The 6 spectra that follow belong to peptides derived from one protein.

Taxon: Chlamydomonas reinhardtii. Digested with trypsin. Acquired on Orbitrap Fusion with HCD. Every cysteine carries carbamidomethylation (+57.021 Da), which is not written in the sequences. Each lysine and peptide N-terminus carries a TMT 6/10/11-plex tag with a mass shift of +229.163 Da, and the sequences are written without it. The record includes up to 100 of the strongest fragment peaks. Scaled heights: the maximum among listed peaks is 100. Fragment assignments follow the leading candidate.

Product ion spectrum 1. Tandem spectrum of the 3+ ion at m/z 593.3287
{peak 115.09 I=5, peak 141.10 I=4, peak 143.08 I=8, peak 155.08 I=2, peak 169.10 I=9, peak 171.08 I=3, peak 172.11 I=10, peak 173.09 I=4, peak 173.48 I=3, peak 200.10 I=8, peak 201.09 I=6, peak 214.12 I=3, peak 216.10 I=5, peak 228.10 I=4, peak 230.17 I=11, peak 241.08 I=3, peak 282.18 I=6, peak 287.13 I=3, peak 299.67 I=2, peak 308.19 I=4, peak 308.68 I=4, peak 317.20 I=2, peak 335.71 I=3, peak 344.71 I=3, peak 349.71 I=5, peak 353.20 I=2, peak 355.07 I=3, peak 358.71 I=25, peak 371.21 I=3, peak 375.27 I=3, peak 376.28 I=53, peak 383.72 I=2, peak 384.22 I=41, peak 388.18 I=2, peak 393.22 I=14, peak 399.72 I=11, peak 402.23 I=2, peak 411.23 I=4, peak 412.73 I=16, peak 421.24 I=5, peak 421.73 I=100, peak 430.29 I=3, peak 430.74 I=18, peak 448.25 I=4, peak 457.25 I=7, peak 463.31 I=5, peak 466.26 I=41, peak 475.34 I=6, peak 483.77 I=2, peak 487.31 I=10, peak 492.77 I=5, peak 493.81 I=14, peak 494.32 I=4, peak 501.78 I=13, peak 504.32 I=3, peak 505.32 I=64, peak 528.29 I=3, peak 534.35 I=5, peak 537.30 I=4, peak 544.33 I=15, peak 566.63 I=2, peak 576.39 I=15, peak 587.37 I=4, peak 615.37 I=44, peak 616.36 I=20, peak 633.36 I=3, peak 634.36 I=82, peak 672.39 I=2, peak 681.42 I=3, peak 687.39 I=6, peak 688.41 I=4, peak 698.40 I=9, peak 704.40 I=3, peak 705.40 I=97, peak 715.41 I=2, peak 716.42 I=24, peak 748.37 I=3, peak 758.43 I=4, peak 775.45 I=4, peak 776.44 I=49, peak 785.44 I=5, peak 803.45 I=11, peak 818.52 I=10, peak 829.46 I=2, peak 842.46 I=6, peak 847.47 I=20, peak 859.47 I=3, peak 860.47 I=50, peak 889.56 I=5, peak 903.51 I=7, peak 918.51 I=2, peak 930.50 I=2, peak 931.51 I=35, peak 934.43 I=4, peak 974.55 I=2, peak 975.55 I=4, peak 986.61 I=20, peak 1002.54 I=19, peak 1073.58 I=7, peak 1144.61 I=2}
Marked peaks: 115.09 [internal-AA-CO], 143.08 [internal-AA], 155.08 [internal-AT-H2O], 173.09 [internal-AT], 200.10 [internal-GAA], 201.09 [internal-AE], 214.12 [internal-AAA], 216.10 [internal-SGA], 230.17 [whole tag], 287.13 [internal-GGAT], 308.68 [y3-H2O++], 317.20 [b1], 353.20 [y4++], 376.28 [y1], 487.31 [b3], 505.32 [y2], 544.33 [b4], 587.37 [a5], 615.37 [b5], 634.36 [y3], 687.39 [y4-H2O], 698.40 [b6-H2O], 705.40 [y4], 716.42 [b6], 758.43 [y5-H2O], 775.45 [a7], 776.44 [y5], 785.44 [b7-H2O], 803.45 [b7], 829.46 [y6-H2O], 842.46 [b8-H2O], 847.47 [y6], 860.47 [b8], 903.51 [a9], 918.51 [y7], 931.51 [b9], 974.55 [a10], 1002.54 [b10], 1073.58 [b11], 1144.61 [b12]
Peptide: SLGGATSGAAAAEEK
Probability: 99%
Could also be: -

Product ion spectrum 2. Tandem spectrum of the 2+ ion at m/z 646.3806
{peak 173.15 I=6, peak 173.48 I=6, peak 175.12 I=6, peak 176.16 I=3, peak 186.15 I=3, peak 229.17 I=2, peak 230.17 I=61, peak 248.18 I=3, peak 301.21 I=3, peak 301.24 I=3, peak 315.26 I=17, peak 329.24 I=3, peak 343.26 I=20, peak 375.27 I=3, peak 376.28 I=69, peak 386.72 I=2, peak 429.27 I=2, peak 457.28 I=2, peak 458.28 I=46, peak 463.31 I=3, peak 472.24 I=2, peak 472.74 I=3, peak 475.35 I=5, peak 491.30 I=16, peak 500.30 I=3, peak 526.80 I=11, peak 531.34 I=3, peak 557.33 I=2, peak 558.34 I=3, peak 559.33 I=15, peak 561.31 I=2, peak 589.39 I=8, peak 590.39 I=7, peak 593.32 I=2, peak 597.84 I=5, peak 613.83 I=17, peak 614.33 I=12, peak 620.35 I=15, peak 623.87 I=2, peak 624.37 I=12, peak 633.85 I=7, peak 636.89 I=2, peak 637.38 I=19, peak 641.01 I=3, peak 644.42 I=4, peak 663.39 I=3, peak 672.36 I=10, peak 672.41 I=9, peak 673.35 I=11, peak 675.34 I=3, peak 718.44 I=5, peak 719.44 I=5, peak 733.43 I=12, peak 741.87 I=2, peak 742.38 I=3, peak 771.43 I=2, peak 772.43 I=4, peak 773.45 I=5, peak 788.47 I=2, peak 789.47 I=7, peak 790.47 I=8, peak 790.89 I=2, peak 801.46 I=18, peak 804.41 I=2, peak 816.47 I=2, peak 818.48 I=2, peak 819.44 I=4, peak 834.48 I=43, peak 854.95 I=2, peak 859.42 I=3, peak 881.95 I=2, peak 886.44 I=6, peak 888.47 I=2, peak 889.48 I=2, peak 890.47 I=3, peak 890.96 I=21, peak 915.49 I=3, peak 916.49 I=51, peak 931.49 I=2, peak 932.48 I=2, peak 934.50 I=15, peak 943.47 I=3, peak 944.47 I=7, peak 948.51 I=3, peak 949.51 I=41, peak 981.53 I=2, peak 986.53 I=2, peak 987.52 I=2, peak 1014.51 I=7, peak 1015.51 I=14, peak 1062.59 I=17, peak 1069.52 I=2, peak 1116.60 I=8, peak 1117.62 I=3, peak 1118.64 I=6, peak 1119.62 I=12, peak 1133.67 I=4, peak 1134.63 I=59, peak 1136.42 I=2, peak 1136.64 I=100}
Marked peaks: 230.17 [whole tag], 315.26 [a1], 343.26 [b1], 376.28 [y1], 458.28 [b2], 491.30 [y2], 531.34 [a3], 559.33 [b3], 620.35 [y3], 637.38 [p-H2O++], 644.42 [a4], 672.41 [b4], 733.43 [y4], 801.46 [b5], 816.47 [y5-H2O], 834.48 [y5], 916.49 [b6], 932.48 [y6-NH3], 949.51 [y6]
Peptide: IDTLEDK
Probability: 99%
Could also be: -

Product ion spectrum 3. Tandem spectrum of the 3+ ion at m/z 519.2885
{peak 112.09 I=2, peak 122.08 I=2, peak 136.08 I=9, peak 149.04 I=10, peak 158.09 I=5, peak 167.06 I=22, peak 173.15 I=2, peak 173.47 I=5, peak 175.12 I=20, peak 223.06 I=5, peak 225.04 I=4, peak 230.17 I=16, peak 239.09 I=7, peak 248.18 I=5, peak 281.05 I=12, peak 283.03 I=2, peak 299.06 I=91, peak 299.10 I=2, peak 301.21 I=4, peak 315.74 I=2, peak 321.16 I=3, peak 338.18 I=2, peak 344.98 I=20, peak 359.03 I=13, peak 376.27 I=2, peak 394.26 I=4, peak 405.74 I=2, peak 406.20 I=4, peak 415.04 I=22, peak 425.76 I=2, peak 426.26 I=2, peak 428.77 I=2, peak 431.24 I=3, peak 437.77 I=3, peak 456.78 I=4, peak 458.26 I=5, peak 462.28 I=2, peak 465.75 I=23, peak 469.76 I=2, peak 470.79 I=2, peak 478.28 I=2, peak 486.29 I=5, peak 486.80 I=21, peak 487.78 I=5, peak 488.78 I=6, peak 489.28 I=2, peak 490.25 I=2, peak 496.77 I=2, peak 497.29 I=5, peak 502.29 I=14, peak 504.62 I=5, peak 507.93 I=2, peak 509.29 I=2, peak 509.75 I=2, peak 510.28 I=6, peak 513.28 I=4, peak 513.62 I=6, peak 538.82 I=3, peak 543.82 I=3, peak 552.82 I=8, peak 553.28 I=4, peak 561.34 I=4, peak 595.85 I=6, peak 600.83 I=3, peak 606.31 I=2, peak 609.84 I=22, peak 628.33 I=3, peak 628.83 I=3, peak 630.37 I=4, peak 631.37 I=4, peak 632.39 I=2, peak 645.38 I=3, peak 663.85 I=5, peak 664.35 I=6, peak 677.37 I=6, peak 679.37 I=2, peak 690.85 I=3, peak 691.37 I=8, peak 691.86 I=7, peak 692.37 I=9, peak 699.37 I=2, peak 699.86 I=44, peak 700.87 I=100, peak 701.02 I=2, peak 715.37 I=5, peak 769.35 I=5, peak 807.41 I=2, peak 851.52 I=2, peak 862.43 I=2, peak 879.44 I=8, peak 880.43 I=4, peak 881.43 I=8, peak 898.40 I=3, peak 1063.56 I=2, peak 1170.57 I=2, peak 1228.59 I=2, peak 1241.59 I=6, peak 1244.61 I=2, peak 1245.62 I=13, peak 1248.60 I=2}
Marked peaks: 112.09 [imm. R-NH3], 136.08 [imm. Y], 158.09 [y1-NH3], 175.12 [y1], 230.17 [whole tag], 301.21 [b1], 321.16 [y2-NH3], 338.18 [y2], 394.26 [b3++], 428.77 [b4-H2O++], 437.77 [b4++], 502.29 [b5++], 513.28 [p-H2O+++], 513.62 [p-NH3+++], 543.82 [b6-H2O++], 552.82 [b6++], 553.28 [y4], 600.83 [b7-H2O++], 609.84 [b7++], 628.33 [y8++], 628.83 [y8++ 13C], 691.37 [b8++], 769.35 [y6], 898.40 [y7]
Peptide: AKESETNYR
Probability: 99%
Could also be: -

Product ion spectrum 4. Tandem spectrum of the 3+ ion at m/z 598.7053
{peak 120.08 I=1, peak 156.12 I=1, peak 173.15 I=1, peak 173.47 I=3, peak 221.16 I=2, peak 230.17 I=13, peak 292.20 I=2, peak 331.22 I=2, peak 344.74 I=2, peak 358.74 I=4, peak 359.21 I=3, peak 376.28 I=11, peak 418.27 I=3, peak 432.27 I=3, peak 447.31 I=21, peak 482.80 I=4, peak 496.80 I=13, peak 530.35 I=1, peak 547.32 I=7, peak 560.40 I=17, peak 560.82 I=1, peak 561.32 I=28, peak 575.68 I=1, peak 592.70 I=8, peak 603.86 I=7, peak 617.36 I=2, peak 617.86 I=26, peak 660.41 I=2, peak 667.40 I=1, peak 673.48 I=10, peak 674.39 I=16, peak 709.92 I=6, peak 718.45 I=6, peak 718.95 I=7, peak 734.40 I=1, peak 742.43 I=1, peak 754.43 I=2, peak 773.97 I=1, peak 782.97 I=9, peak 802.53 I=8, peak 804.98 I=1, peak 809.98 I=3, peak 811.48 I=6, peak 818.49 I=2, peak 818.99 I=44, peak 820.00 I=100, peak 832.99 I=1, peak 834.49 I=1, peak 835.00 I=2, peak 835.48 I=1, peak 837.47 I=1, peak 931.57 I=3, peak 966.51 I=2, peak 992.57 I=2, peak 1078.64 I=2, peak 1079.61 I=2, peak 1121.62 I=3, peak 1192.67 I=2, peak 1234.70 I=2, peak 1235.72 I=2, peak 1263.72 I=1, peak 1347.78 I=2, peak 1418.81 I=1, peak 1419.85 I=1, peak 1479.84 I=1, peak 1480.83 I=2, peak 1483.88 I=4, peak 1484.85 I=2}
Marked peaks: 120.08 [imm. F], 230.17 [whole tag], 331.22 [a1], 358.74 [b2++], 359.21 [b1], 376.28 [y1], 432.27 [b3++], 447.31 [y2], 496.80 [b4++], 560.40 [y3], 561.32 [b5++], 592.70 [p-H2O+++], 617.86 [b6++], 673.48 [y4], 674.39 [b7++], 709.92 [b8++], 718.45 [y8++], 802.53 [y5], 931.57 [y6], 992.57 [b4], 1078.64 [y7], 1121.62 [b5], 1234.70 [b6], 1347.78 [b7]
Peptide: EKFEELLAK
Probability: 99%
Could also be: -

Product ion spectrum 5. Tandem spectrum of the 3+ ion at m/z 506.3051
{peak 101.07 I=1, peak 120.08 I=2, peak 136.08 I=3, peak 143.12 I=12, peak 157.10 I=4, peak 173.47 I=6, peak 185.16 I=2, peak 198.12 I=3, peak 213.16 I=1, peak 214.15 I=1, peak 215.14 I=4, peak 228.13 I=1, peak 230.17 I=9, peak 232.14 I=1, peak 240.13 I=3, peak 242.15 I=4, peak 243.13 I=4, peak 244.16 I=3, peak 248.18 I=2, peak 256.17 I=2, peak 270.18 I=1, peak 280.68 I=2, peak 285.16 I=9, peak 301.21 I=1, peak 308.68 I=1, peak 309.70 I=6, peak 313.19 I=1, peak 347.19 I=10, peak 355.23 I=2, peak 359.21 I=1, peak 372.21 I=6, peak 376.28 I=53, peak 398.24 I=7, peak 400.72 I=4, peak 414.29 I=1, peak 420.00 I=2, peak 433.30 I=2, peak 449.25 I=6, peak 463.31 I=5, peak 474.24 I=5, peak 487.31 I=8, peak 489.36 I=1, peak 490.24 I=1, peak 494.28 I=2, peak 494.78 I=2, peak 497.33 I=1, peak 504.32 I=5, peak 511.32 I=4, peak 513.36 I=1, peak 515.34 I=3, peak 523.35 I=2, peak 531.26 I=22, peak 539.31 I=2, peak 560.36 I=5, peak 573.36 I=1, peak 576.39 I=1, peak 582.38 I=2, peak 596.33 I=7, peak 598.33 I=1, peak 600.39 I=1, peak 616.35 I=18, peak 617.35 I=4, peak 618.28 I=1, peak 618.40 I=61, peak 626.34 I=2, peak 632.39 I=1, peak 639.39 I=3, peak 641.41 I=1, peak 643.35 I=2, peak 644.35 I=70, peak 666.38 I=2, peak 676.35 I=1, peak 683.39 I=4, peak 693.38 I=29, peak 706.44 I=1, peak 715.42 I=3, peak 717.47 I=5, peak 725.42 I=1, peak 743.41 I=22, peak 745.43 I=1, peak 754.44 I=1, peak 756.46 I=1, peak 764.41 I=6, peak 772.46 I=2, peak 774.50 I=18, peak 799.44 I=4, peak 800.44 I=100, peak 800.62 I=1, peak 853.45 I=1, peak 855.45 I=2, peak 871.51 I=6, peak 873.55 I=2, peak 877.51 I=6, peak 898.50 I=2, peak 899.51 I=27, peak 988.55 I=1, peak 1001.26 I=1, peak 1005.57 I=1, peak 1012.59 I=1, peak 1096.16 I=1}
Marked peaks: 157.10 [internal-VG], 185.16 [internal-IV-CO], 213.16 [internal-IV], 215.14 [internal-LE-CO], 230.17 [whole tag], 243.13 [internal-LE], 244.16 [y2-H2O++], 256.17 [internal-VGV], 270.18 [internal-GIV], 309.70 [y3++], 359.21 [b1], 376.28 [y1], 474.24 [b2], 487.31 [y2-H2O], 531.26 [b3], 600.39 [y3-H2O], 616.35 [a4], 618.40 [y3], 626.34 [b4-H2O], 644.35 [b4], 715.42 [a5], 717.47 [y4], 743.41 [b5], 774.50 [y5], 800.44 [b6], 871.51 [a7], 899.51 [b7], 1012.59 [b8]
Peptide: EDGIVGVLEK
Probability: 99%
Could also be: -

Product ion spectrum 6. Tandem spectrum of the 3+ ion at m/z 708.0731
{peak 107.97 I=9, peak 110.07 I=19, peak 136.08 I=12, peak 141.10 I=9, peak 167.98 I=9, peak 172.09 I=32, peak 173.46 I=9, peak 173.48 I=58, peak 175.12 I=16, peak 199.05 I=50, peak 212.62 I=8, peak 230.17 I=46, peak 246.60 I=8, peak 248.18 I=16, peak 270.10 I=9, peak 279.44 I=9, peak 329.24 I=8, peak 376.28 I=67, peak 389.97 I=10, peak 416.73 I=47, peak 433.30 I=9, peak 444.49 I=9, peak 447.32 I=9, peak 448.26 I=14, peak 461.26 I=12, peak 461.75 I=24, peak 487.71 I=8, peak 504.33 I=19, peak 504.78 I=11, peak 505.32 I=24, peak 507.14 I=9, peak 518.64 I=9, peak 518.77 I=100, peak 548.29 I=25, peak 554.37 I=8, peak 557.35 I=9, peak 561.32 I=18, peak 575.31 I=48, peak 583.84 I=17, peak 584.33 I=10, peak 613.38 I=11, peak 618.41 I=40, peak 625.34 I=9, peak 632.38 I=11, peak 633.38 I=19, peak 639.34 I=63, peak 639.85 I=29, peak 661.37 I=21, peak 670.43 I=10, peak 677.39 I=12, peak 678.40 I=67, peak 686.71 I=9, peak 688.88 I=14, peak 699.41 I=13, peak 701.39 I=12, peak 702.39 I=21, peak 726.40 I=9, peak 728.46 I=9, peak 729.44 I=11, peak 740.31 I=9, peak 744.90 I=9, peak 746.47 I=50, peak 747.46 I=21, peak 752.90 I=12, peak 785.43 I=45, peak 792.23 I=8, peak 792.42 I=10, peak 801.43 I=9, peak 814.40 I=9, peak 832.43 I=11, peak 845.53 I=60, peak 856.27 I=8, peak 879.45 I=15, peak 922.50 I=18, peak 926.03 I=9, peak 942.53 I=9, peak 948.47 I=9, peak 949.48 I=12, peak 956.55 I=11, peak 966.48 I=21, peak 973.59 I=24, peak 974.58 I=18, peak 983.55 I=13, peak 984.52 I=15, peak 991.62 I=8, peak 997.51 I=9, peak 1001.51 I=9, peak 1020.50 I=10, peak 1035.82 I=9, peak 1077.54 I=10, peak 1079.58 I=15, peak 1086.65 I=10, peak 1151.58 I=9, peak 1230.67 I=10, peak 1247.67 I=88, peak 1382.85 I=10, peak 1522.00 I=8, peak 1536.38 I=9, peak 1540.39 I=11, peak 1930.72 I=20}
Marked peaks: 110.07 [imm. H], 230.17 [whole tag], 376.28 [y1], 461.75 [b6++], 505.32 [y2], 518.77 [b7++], 575.31 [b8++], 618.41 [y3], 639.34 [b9++], 688.88 [b10++], 702.39 [p-NH3+++], 728.46 [y4-H2O], 729.44 [y4-NH3], 746.47 [y4], 752.90 [b11++], 785.43 [b5], 845.53 [y5], 922.50 [b6], 956.55 [y6-NH3], 973.59 [y6]
Peptide: AQLQDHNLQVQLEK
Probability: 99%
Could also be: -

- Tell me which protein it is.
  Intraflagellar transport protein 74 (IFT74, Q6RCE1).

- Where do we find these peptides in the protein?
  SLGGATSGAAAAEEK (385-399), EKFEELLAK (403-411), EDGIVGVLEK (437-446), IDTLEDK (502-508), AQLQDHNLQVQLEK (577-590), AKESETNYR (611-619).

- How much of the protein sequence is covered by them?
  Out of 641 residues, 64; that is 10%.